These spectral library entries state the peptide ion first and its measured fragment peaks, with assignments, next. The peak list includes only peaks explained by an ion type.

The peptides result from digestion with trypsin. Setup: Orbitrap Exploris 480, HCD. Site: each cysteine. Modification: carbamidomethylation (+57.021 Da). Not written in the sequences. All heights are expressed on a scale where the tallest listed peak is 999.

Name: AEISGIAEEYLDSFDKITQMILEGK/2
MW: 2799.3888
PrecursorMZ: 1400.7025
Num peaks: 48
129.102 254 y1-18
147.113 119 y1
173.092 147 a2
186.123 109 y2-18
201.087 617 b2
204.134 685 y2
258.144 207 int ISG
314.170 305 b3
315.166 408 y3-18
329.182 197 int SGIA
330.128 138 int AEE
333.176 549 y3
401.207 131 b4
430.229 204 a5
440.213 421 b5-18
446.260 999 y4
458.224 918 b5
543.313 448 a6
553.298 159 b6-18
559.346 401 y5
571.308 485 b6
642.345 265 b7
690.385 397 y6
771.388 260 b8
818.443 213 y7
900.430 333 b9
919.491 658 y8
1032.575 252 y9
1063.494 263 b10
1080.038 118 y18^2+
1115.553 318 y19^2+
1160.671 417 y10
1176.572 122 b11
1200.603 212 y21^2+
1244.119 287 y22^2+
1275.693 272 y11
1291.614 132 b12
1300.662 187 y23^2+
1391.701 219 prec-18^2+
1422.759 221 y12
1509.796 688 y13
1624.825 647 y14
1737.913 495 y15
1881.913 202 b17
1900.971 421 y16
2030.019 248 y17
2159.058 203 y18
2230.091 282 y19
P(correct): 99%